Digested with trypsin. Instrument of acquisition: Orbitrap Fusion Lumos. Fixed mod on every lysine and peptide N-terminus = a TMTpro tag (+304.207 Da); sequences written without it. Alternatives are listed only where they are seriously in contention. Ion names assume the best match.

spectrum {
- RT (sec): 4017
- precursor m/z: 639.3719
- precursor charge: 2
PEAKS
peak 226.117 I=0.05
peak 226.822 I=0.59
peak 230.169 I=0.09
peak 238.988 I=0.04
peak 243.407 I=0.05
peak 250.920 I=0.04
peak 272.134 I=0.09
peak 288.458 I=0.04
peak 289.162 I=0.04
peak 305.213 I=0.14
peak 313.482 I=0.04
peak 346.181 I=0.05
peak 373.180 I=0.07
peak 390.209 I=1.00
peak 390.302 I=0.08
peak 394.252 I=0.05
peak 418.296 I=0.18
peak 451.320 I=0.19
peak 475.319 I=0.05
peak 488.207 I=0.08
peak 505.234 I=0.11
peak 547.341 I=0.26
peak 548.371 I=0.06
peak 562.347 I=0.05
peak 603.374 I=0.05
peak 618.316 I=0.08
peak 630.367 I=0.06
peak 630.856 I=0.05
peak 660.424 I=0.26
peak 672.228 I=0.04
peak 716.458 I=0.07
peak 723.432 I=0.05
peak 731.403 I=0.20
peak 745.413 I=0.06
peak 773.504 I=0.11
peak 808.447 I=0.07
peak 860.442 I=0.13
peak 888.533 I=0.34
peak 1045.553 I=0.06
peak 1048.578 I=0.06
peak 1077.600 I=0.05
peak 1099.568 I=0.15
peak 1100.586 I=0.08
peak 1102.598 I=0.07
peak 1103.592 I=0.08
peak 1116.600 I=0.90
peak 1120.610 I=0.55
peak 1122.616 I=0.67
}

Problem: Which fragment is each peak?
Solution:
272.134: y2-NH3
289.162: y2
305.213: tag ion
373.180: y3-NH3
390.209: y3
390.302: a1
418.296: b1
488.207: y4-NH3
505.234: y4
547.341: b2
618.316: y5
630.367: precursor-H2O^2
630.856: precursor-NH3^2
660.424: b3
731.403: y6
773.504: b4
860.442: y7
888.533: b5

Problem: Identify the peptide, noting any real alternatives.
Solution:
1) IELLDTNR, very strong, 99%

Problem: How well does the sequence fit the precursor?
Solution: The mass error is -1.5 ppm, as the calculated m/z is 639.3729.